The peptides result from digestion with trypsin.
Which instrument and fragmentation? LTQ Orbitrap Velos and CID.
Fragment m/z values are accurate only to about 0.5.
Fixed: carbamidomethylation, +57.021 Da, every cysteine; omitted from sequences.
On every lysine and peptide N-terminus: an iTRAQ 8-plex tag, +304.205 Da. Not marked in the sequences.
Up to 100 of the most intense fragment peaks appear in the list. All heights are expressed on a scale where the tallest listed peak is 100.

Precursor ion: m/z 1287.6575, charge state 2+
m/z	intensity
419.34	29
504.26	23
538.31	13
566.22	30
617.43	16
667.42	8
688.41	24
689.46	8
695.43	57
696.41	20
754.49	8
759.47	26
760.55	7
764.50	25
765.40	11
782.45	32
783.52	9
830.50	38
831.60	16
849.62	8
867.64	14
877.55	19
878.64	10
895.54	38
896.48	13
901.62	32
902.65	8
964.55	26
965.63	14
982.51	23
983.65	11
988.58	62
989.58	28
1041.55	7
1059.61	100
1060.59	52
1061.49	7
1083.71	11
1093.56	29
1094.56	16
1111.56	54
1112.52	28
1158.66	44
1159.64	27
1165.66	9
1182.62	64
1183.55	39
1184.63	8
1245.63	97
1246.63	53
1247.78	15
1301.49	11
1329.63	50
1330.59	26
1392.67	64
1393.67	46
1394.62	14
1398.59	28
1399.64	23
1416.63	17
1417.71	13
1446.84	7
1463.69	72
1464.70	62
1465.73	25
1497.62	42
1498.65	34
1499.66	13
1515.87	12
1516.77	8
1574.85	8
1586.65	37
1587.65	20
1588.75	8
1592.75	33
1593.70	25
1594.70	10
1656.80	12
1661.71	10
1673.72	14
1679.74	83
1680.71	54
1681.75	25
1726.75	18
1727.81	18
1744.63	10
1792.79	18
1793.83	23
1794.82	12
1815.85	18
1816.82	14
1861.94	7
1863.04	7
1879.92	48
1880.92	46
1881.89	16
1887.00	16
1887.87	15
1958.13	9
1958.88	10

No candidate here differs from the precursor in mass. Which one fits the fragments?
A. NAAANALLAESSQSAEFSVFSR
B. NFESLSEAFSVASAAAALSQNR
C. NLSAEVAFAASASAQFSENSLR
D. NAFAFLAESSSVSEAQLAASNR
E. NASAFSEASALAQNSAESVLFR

Answer: B, NFESLSEAFSVASAAAALSQNR. Ion types: b and y; matched: 3 for A, 33 for B, 5 for C, 5 for D and 3 for E.

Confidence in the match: secure, 99%
Identified fragments: 419.34 -> b1; 504.26 -> y4; 538.31 -> a2; 566.22 -> b2; 617.43 -> y5; 667.42 -> a3; 688.41 -> y6; 689.46 -> y6 13C; 695.43 -> b3; 696.41 -> b3 13C; 754.49 -> a4; 759.47 -> y7; 760.55 -> y7 13C; 764.50 -> b4-H2O; 782.45 -> b4; 783.52 -> b4 13C; 830.50 -> y8; 831.60 -> y8 13C; 877.55 -> b5-H2O; 878.64 -> b5-H2O 13C; 895.54 -> b5; 896.48 -> b5 13C; 901.62 -> y9; 902.65 -> y9 13C; 964.55 -> b6-H2O; 982.51 -> b6; 983.65 -> b6 13C; 988.58 -> y10; 989.58 -> y10 13C; 1041.55 -> y11-H2O; 1059.61 -> y11; 1060.59 -> y11 13C; 1093.56 -> b7-H2O; 1111.56 -> b7; 1112.52 -> b7 13C; 1158.66 -> y12; 1159.64 -> y12 13C; 1165.66 -> b8-NH3; 1182.62 -> b8; 1183.55 -> b8 13C; 1245.63 -> y13; 1246.63 -> y13 13C; 1329.63 -> b9; 1330.59 -> b9 13C; 1392.67 -> y14; 1393.67 -> y14 13C; 1398.59 -> b10-H2O; 1416.63 -> b10; 1417.71 -> b10 13C; 1446.84 -> y15-NH3; 1463.69 -> y15; 1464.70 -> y15 13C; 1515.87 -> b11; 1516.77 -> b11 13C; 1574.85 -> y16-H2O; 1586.65 -> b12; 1587.65 -> b12 13C; 1592.75 -> y16; 1593.70 -> y16 13C; 1656.80 -> b13-NH3; 1673.72 -> b13; 1679.74 -> y17; 1680.71 -> y17 13C; 1726.75 -> b14-H2O; 1792.79 -> y18; 1793.83 -> y18 13C; 1815.85 -> b15; 1816.82 -> b15 13C; 1861.94 -> y19-H2O; 1879.92 -> y19; 1880.92 -> y19 13C; 1887.00 -> b16; 1887.87 -> b16 13C; 1958.13 -> b17